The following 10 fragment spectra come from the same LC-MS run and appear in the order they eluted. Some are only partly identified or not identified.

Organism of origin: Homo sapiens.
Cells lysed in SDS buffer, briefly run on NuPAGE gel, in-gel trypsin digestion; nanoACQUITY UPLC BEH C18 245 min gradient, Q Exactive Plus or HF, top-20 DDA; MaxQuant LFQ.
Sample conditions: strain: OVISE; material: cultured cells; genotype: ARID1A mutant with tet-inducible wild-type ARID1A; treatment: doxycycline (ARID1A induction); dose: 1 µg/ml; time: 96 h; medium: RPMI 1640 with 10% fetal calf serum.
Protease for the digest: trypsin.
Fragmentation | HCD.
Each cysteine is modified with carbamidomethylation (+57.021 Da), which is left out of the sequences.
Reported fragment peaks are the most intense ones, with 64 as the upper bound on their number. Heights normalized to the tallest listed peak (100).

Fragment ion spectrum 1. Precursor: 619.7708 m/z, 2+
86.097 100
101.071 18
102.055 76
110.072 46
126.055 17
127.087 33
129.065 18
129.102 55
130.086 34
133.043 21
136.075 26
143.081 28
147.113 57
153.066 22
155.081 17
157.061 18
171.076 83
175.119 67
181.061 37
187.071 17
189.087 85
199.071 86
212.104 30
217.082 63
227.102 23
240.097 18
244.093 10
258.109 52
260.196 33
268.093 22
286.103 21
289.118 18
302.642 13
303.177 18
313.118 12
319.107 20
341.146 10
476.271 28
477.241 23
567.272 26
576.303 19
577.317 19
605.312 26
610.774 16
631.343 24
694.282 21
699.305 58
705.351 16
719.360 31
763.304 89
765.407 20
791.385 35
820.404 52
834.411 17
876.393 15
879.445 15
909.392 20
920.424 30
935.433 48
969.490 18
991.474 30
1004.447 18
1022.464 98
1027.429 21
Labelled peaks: 147.113 [y1 +K]; 260.196 [y2 +I]; 476.271 [y4 +SE]; 605.312 [y5 +E]; 719.360 [y6 +N]; 820.404 [y7 +T]; 935.433 [y8 +D]; 1022.464 [y9 +S]; 217.082 [b2 +(+42.01)-SS]; 129.102 [y1-H2O]; 130.086 [y1-NH3]; 1004.447 [y9-H2O]; 199.071 [b2-H2O]; 286.103 [b3-H2O]; 102.055 [a1]; 189.087 [a2]; 610.774 [parent-H2O++]; 244.093 [internal NE]; 86.097 [L/I immonium]
ID: (+42.01)-SSSDTNESEIK (confident, 99%)

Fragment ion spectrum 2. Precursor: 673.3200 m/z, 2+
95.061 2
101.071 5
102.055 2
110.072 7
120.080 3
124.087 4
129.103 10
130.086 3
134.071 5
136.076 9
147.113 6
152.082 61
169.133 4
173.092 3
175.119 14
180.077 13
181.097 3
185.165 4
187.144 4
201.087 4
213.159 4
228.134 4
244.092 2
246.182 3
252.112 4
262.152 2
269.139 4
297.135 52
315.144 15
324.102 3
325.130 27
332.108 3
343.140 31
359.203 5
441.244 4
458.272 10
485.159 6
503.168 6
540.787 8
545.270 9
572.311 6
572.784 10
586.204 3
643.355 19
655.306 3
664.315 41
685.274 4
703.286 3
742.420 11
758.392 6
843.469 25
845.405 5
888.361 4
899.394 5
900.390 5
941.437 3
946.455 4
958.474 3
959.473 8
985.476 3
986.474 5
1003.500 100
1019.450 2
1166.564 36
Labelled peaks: 175.119 [y1 +R]; 262.152 [y2 +S]; 458.272 [y4 +PV]; 572.311 [y5 +N]; 643.355 [y6 +A]; 742.420 [y7 +V]; 843.469 [y8 +T]; 1003.500 [y9 +C]; 1166.564 [y10 +Y]; 180.077 [b1 +(+42.01)-H]; 343.140 [b2 +Y]; 503.168 [b3 +C]; 703.286 [b5 +TV]; 888.361 [b7 +AN]; 441.244 [y4-NH3]; 986.474 [y9-NH3]; 325.130 [b2-H2O]; 485.159 [b3-H2O]; 586.204 [b4-H2O]; 685.274 [b5-H2O]; 152.082 [a1]; 315.144 [a2]; 664.315 [parent-H2O++]; 324.102 [internal YC]; 110.072 [H immonium]; 136.076 [Y immonium]
ID: (+42.01)-HYCTVANPVSR (confident, 99%)

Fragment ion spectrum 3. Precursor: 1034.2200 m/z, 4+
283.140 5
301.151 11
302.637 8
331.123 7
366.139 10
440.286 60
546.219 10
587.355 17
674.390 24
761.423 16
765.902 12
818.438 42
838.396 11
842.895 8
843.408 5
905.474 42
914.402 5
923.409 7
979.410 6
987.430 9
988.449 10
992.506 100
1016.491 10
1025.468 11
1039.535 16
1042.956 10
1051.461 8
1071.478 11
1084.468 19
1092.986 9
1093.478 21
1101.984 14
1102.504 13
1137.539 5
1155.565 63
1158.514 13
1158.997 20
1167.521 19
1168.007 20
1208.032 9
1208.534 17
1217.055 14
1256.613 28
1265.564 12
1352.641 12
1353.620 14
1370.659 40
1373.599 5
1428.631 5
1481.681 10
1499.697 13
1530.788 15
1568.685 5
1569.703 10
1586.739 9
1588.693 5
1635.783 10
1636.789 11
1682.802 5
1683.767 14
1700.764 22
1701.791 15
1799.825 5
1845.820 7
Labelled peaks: 440.286 [y4]; 587.355 [y5 +F]; 674.390 [y6 +S]; 761.423 [y7 +S]; 818.438 [y8 +G]; 905.474 [y9 +S]; 992.506 [y10 +S]; 1155.565 [y11 +Y]; 1256.613 [y12 +T]; 1370.659 [y13 +N]; 1499.697 [y14 +E]; 1586.739 [y15 +S]; 1700.764 [y16 +N]; 1799.825 [y17 +V]; 843.408 [b8]; 842.895 [b16++]; 987.430 [b18++ +CE]; 1051.461 [b19++ +Q]; 1101.984 [b20++ +T]; 1167.521 [b21++ +M]; 1217.055 [b22++ +V]; 1137.539 [y11-H2O]; 1352.641 [y13-H2O]; 1353.620 [y13-NH3]; 1481.681 [y14-H2O]; 1569.703 [y15-NH3]; 1683.767 [y16-NH3]; 1428.631 [y26-NH3++]; 1845.820 [y34-H2O++]; 1071.478 [b10-NH3]; 914.402 [b17-NH3++]; 1042.956 [b19-NH3++]; 1092.986 [b20-H2O++]; 1093.478 [b20-NH3++]; 1158.514 [b21-H2O++]; 1158.997 [b21-NH3++]; 1208.032 [b22-H2O++]; 1208.534 [b22-NH3++]; 1265.564 [b23-NH3++]; 1373.599 [b25-NH3++]; 283.140 [internal VNS-H2O]; 301.151 [internal VNS]; 331.123 [internal NSE]
ID: QKPATETSMNTASHSLCEQTMVNSENTYSSGSSFPVPK picked at isotope +1 (probable, 90%)

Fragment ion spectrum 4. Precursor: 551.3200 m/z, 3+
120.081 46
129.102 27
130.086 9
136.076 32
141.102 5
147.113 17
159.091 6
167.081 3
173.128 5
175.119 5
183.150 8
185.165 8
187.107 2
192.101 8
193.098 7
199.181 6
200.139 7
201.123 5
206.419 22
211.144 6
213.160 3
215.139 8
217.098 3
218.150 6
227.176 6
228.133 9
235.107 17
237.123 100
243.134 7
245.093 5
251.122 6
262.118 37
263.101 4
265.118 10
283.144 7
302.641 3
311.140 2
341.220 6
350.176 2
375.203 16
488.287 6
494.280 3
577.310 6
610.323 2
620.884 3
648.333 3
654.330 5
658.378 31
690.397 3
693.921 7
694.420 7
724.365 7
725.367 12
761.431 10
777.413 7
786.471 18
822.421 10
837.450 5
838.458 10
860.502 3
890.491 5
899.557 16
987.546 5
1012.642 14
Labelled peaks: 147.113 [y1 +K]; 218.150 [y2 +A]; 658.378 [y6]; 786.471 [y7 +K]; 899.557 [y8 +I]; 1012.642 [y9 +L]; 693.921 [y12++ +FNI]; 265.118 [b2 +TY]; 129.102 [y1-H2O]; 130.086 [y1-NH3]; 200.139 [y2-H2O]; 201.123 [y2-NH3]; 488.287 [b8-H2O++]; 237.123 [a2]; 199.181 [internal IL-CO]; 215.139 [internal TL]; 227.176 [internal IL]; 228.133 [internal NI]; 262.118 [internal FN]; 283.144 [internal YF-CO]; 311.140 [internal YF]; 341.220 [internal NIL]; 375.203 [internal FNI]; 120.081 [F immonium]; 136.076 [Y immonium]; 694.420 [y12++ 13C]
ID: TYFNILIKPETLAK picked at isotope +1 (likely, 80%); else TYFN(+0.98)ILIKPETLAK (unlikely, 10%)

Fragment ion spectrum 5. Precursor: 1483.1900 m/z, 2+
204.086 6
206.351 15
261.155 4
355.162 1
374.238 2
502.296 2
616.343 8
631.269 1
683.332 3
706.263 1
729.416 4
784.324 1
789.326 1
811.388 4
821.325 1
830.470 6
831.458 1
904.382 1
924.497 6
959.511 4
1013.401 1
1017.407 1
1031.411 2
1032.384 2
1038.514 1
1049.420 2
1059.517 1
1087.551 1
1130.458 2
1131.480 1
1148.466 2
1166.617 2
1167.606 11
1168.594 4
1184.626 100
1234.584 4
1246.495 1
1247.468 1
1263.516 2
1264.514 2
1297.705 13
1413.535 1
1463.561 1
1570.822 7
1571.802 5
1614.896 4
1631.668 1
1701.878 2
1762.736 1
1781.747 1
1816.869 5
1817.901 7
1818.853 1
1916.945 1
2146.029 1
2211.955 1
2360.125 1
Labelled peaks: 261.155 [y2 +NK]; 374.238 [y3 +I]; 502.296 [y4 +Q]; 616.343 [y5 +N]; 729.416 [y6 +L]; 830.470 [y7 +T]; 959.511 [y8 +E]; 1184.626 [y10 +PQ]; 1297.705 [y11 +I]; 1570.822 [y13 +SW]; 1701.878 [y14 +M]; 1816.869 [y15 +D]; 2360.125 [y20]; 1049.420 [b10]; 1148.466 [b11 +V]; 1263.516 [b12 +D]; 1166.617 [y10-H2O]; 1167.606 [y10-NH3]; 1031.411 [b10-H2O]; 1032.384 [b10-NH3]; 1130.458 [b11-H2O]; 1131.480 [b11-NH3]; 1246.495 [b12-NH3]; 1463.561 [b14-H2O]; 1762.736 [b16-H2O]; 355.162 [internal PQE]; 683.332 [internal PQETLN]; 1264.514 [b12 13C]
ID: VEMGTSSQNDVDMSWIPQETLNQINK picked at isotope +1 (probable, 90%)

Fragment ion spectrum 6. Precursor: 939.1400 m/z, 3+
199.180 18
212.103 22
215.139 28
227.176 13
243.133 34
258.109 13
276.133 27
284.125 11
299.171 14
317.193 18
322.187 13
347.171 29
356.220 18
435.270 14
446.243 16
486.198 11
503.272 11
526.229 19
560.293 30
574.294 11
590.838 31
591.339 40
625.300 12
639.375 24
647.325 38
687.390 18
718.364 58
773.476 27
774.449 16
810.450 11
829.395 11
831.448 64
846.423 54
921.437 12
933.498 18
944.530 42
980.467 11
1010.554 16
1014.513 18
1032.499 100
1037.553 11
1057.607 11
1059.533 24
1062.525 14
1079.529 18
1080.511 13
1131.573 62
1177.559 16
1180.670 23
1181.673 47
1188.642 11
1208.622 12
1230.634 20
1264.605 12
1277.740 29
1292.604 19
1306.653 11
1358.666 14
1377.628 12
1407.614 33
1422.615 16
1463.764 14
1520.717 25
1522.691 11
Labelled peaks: 317.193 [y3 +AAR]; 503.272 [y4 +W]; 560.293 [y5 +G]; 647.325 [y6 +S]; 718.364 [y7 +A]; 846.423 [y8 +Q]; 1032.499 [y9 +W]; 1131.573 [y10 +V]; 1230.634 [y11 +V]; 276.133 [b2 +FQ]; 347.171 [b3 +A]; 446.243 [b4 +V]; 574.294 [b5 +Q]; 687.390 [b6 +I]; 831.448 [b8 +SG]; 944.530 [b9 +L]; 1059.533 [b10 +D]; 829.395 [y8-NH3]; 212.103 [internal PN]; 258.109 [internal EQ]; 299.171 [internal QAV]; 526.229 [internal PNGEQ]
ID: FQAVQISGLDPNGEQVVWQASGWAAR picked at isotope +1 (probable, 85%)

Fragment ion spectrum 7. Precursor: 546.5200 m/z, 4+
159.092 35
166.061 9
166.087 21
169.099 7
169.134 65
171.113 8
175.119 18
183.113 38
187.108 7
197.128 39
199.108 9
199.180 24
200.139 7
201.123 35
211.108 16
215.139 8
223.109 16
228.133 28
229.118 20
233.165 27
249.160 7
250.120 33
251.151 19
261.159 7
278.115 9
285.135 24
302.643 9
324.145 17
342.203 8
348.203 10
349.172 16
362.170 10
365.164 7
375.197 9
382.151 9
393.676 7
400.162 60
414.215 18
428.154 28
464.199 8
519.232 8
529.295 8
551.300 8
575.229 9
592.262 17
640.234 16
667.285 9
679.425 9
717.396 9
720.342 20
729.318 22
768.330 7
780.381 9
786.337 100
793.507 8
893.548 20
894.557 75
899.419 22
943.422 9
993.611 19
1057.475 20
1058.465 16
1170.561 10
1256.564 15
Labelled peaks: 349.172 [y3 +SDK]; 464.199 [y4 +D]; 592.262 [y5 +Q]; 729.318 [y6 +H]; 365.164 [y6++]; 786.337 [y7 +G]; 393.676 [y7++]; 899.419 [y8 +I]; 1256.564 [y11 +EDL]; 228.133 [b2 +LN]; 414.215 [b6++]; 1170.561 [b9 +VED]; 166.087 [y3-H2O++]; 575.229 [y5-NH3]; 768.330 [y7-H2O]; 211.108 [b2-NH3]; 200.139 [a2]; 342.203 [internal DLI]; 159.092 [W immonium]
ID: LNYIHWVEDLIGHQDSDK picked at isotope +1 (probable, 90%)

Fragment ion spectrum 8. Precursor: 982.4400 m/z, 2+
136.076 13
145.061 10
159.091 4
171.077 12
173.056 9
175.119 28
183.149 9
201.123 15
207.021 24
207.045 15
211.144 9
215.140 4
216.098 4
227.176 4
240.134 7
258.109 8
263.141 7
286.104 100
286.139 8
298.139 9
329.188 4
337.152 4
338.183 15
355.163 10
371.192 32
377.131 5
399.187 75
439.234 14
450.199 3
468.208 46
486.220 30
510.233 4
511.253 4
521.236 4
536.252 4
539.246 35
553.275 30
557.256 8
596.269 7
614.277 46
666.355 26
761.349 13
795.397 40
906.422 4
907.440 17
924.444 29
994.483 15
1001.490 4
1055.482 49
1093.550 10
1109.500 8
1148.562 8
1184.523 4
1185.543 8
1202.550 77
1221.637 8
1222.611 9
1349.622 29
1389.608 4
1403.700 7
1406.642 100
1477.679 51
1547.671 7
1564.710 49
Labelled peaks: 175.119 [y1 +R]; 338.183 [y2 +Y]; 439.234 [y3 +T]; 553.275 [y4 +N]; 666.355 [y5 +L]; 795.397 [y6 +E]; 924.444 [y7 +E]; 1055.482 [y8 +M]; 1202.550 [y9 +F]; 1349.622 [y10 +F]; 1406.642 [y11 +G]; 1477.679 [y12 +A]; 1564.710 [y13 +S]; 536.252 [y4-NH3]; 1389.608 [y11-NH3]; 1547.671 [y13-NH3]; 145.061 [internal GD-CO]; 173.056 [internal GD]; 201.123 [internal LS]; 216.098 [internal NT]; 286.139 [internal GDL]; 486.220 [internal EELN]; 136.076 [Y immonium]
ID: (+43.01)-AGDLSAGFFMEELNTYR (confident, 99%)

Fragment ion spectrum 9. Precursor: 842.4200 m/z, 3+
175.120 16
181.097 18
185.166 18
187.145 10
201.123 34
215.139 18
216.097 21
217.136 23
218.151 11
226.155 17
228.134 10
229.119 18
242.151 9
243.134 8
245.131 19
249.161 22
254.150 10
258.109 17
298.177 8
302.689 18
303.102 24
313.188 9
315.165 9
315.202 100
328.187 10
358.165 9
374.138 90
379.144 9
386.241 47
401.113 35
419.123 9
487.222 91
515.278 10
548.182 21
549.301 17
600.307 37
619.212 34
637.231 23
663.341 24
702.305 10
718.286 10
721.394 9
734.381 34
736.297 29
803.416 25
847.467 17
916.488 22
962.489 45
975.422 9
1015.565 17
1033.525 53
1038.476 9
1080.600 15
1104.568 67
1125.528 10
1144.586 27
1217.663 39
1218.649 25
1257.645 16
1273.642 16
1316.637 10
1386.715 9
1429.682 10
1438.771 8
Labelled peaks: 218.151 [y2 +AK]; 315.202 [y3 +P]; 386.241 [y4 +A]; 549.301 [y5 +Y]; 663.341 [y6 +N]; 734.381 [y7 +A]; 847.467 [y8 +L]; 962.489 [y9 +D]; 1033.525 [y10 +A]; 1104.568 [y11 +A]; 1217.663 [y12 +I]; 419.123 [b3 +EEC]; 637.231 [b5 +FA]; 736.297 [b6 +V]; 201.123 [y2-NH3]; 298.177 [y3-NH3]; 401.113 [b3-H2O]; 548.182 [b4-H2O]; 619.212 [b5-H2O]; 718.286 [b6-H2O]; 975.422 [b9-H2O]; 216.097 [internal SQ]; 228.134 [internal QV]; 229.119 [internal DL]; 258.109 [internal AAD]; 315.165 [internal SQV]; 379.144 [internal CFA]
ID: EECFAVGSLSQVIAADLANYAPAK picked at isotope +1 (probable, 90%)

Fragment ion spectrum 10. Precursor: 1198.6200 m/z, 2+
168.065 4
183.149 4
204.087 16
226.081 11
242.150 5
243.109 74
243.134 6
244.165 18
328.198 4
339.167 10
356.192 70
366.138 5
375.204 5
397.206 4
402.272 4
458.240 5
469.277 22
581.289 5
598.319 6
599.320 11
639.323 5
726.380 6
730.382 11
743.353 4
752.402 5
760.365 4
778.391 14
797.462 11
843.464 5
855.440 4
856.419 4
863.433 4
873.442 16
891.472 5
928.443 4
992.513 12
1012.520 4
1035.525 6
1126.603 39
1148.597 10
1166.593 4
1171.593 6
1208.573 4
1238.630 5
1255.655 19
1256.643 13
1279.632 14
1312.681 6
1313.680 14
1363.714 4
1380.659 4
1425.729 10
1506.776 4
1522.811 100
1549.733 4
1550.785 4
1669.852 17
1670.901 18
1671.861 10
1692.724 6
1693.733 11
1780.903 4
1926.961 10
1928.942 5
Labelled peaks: 244.165 [y2 +PK]; 375.204 [y3 +M]; 730.382 [y6 +NQI]; 843.464 [y7 +L]; 1126.603 [y9 +PW]; 1255.655 [y10 +E]; 1425.729 [y12 +GI]; 1522.811 [y13 +P]; 1669.852 [y14 +F]; 1926.961 [y16 +EQ]; 243.109 [b2 +NQ]; 356.192 [b3 +L]; 469.277 [b4 +I]; 598.319 [b5 +E]; 726.380 [b6 +Q]; 873.442 [b7 +F]; 599.320 [y5-NH3]; 1012.520 [y8-NH3]; 1238.630 [y10-NH3]; 1780.903 [y15-NH3]; 226.081 [b2-NH3]; 339.167 [b3-NH3]; 581.289 [b5-NH3]; 855.440 [b7-H2O]; 856.419 [b7-NH3]; 328.198 [a3]; 242.150 [internal QL]; 243.134 [internal IE]; 397.206 [internal PGIE]; 639.323 [internal PWLNQ]; 752.402 [internal PWLNQI]
ID: NQLIEQFPGIEPWLNQIMPK picked at isotope +1 (probable, 90%)